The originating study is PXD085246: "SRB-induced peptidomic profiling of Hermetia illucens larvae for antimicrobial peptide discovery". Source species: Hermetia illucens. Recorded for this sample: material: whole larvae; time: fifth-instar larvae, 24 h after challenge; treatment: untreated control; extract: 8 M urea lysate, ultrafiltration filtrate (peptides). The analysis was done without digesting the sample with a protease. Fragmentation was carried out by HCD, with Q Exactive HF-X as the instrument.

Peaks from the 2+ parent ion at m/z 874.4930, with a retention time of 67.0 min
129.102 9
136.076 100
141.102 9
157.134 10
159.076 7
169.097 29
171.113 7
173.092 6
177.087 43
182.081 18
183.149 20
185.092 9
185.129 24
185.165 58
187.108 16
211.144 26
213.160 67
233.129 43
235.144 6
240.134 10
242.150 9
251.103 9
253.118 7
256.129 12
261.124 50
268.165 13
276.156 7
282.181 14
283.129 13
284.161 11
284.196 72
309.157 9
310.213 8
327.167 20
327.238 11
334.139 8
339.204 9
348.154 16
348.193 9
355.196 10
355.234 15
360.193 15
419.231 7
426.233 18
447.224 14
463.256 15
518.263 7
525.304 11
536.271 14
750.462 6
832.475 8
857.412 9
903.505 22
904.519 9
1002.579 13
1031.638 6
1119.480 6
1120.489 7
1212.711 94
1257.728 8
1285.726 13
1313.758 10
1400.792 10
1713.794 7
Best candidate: LAYSTPLVAARAAPLAY - near certain
Modified residues: none
Formula: C82H130N20O22
Monoisotopic mass: 1746.9669 Da
Error: +2.6 ppm
Explained intensity: 43%
Bond coverage: 10 of 16
Observed mass: 1746.971 Da
Residues the ladder does not order: L1-A2, P6-L7, A10-A13, P14-L15
Fragment assignments:
136.076,immonium Y
157.134,a2
182.081,y1
185.129,b2
240.134,int(AAP)
242.150,int(VAA)
253.118,y2
282.181,int(APL)
284.196,int(LVA)
310.213,int(PLV)
348.193,b3
355.234,int(LVAA)
463.256,y4
518.263,b5-H2O
536.271,b5
832.475,y8
903.505,y9
1002.579,y10
1212.711,y12
1257.728,a13
1285.726,b13
1313.758,y13
1400.792,y14